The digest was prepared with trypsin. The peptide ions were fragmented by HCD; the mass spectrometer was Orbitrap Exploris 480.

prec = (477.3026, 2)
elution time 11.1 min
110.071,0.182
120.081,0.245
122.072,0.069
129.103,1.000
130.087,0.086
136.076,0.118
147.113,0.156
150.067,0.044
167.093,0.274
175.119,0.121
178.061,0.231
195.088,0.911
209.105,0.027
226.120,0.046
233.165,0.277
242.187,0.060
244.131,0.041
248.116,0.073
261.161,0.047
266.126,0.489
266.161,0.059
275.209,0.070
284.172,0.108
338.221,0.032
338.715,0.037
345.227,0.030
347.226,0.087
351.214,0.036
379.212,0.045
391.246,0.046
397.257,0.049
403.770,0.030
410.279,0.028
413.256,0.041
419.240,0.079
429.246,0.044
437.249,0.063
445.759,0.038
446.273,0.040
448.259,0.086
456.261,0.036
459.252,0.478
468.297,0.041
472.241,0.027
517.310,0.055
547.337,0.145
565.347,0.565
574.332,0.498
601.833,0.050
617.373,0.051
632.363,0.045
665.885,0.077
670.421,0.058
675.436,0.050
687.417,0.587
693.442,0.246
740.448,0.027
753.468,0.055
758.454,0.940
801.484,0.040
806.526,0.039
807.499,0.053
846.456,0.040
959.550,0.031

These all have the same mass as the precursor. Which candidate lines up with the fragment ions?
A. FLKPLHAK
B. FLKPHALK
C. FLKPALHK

The answer is C. Matching b and y ions: 9 for A, 9 for B and 12 for C.

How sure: 0.99
Interpreted peaks: 147.113 y1 +K; 284.172 y2 +H; 397.257 y3 +L; 468.297 y4 +A; 565.347 y5 +P; 693.442 y6 +K; 347.226 y6^2; 806.526 y7 +L; 403.770 y7^2; 261.161 b2 +FL; 670.421 b6; 807.499 b7 +H; 129.103 y1-H2O; 130.087 y1-NH3; 266.161 y2-H2O; 338.715 y6-NH3^2; 233.165 a2; 410.279 int(LKPA); 419.240 int(PALH); 110.071 immonium H; 120.081 immonium F